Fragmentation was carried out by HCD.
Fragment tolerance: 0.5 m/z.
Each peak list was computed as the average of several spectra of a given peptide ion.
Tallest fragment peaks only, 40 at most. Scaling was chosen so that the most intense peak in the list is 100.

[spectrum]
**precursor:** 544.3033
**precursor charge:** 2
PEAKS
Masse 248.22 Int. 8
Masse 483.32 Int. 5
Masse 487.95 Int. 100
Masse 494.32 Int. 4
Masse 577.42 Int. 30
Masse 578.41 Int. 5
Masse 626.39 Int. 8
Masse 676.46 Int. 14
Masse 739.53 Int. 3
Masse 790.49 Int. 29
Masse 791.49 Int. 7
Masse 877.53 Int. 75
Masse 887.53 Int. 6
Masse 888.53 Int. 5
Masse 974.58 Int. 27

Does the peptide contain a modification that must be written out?
Modifications to report: none.

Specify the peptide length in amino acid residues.
The peptide has 10 residues.

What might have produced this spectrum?
LPSNVLDTTK, confident, 99%

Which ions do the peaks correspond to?
248.22 is y2 +TK | 577.42 is y5 +LDT | 676.46 is y6 +V | 790.49 is y7 +N | 877.53 is y8 +S | 974.58 is y9 +P | 487.95 is y9(2+) | 739.53 is b7 | 494.32 is b5-NH3 | 483.32 is a5 | 578.41 is y5 isotope | 791.49 is y7 isotope

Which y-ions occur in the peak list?
y2, y5, y6, y7, y8 and y9.